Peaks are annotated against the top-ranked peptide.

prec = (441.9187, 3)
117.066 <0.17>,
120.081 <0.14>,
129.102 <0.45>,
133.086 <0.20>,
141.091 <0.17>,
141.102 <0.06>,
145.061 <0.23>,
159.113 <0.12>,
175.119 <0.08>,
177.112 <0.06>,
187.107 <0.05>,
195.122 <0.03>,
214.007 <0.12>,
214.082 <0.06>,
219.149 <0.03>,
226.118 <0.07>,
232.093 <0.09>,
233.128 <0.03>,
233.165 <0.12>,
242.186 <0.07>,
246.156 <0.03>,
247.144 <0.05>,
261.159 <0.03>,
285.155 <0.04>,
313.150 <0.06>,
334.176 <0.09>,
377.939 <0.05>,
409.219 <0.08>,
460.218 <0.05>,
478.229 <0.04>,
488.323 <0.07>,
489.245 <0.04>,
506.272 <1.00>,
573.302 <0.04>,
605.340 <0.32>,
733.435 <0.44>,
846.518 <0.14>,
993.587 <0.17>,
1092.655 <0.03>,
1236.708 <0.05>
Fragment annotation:
  175.119 y1 +R
  246.156 y2 +A
  409.219 y3 +Y
  506.272 y4 +P
  605.340 y5 +V
  733.435 y6 +K
  846.518 y7 +I
  993.587 y8 +F
  1092.655 y9 +V
  1236.708 y11 +GS
  145.061 b2 +SG
  232.093 b3 +S
  478.229 b5 +VF
  489.245 y4-17
  214.082 b3-18
  313.150 b4-18
  460.218 b5-18
  573.302 b6-18
  117.066 a2
  159.113 internal-SV-28
  187.107 internal-SV
  219.149 internal-VF-28
  233.165 internal-FI-28
  242.186 internal-IK
  247.144 internal-VF
  261.159 internal-FI
  334.176 internal-SVF
  488.323 internal-VFIK
  120.081 Imm-F
Putative peptide: SGSVFIKVPYAR [firm, 99%]
Modified residues: none
Chemical formula: C62H98N16O16
Theoretical neutral mass: 1322.7347 Da
Explained intensity: 75%
Species: Synechocystis sp.

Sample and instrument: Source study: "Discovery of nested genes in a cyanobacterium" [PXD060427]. The sample was sourced from Synechocystis sp. PCC 6803. Enzyme: trypsin. What were the spectra measured on? Q Exactive HF. Processing: isotope clusters collapsed and converted to charge 1; other peaks left as measured.